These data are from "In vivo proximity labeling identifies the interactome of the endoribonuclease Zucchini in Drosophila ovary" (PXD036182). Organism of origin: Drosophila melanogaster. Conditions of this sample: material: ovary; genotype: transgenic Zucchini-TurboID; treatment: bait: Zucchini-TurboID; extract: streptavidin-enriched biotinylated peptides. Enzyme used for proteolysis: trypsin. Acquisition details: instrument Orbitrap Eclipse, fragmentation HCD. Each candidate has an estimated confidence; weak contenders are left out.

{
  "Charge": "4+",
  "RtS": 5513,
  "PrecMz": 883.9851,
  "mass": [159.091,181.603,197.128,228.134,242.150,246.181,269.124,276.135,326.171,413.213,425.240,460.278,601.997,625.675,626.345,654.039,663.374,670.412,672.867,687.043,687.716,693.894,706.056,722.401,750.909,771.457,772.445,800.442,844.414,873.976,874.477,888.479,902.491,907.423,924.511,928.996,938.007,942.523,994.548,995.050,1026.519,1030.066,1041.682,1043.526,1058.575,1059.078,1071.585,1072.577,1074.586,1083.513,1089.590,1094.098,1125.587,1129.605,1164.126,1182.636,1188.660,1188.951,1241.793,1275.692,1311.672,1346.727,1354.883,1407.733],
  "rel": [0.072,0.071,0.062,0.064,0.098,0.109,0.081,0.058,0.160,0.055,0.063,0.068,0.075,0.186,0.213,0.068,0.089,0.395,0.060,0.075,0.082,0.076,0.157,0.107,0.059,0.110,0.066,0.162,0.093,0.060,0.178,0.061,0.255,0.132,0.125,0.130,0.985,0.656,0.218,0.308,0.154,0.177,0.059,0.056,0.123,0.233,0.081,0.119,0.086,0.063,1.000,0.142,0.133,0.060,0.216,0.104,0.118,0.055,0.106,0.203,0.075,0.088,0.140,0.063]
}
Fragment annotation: 197.128 (internal PV); 242.150 (internal GAI); 246.181 (y2); 276.135 (internal FGA); 326.171 (internal PLD); 425.240 (internal PLDV); 460.278 (y4); 601.997 (b17^3); 625.675 (b18^3); 663.374 (b19^3); 670.412 (y6); 672.867 (b12^2); 687.043 (b20^3); 706.056 (b21^3); 722.401 (b13^2); 750.909 (b14^2); 771.457 (y7); 800.442 (b15^2); 873.976 (b16^2); 902.491 (b17^2); 907.423 (b8); 924.511 (y9-H2O); 928.996 (b18-H2O^2); 938.007 (b18^2); 942.523 (y9); 994.548 (b19^2); 995.050 (b19^2 iso1); 1030.066 (b20^2); 1058.575 (b21^2); 1059.078 (b21^2 iso1); 1071.585 (y10-H2O); 1072.577 (y10-NH3); 1089.590 (y10); 1094.098 (b22^2); 1129.605 (b23^2); 1164.126 (b24-H2O^2); 1188.660 (y11); 1275.692 (y12); 1346.727 (y13)
Interpretation: GDDH[Carbamidomethyl]TKPVPKLVVGVFGAIAGAASVFGNTPLDVVK
Confidence in the match: 0.30
Runners-up: GDDHTK[Carbamidomethyl]PVPKLVVGVFGAIAGAASVFGNTPLDVVK (0.25)
Localization is not certain.
Neutral mass: 3531.911 Da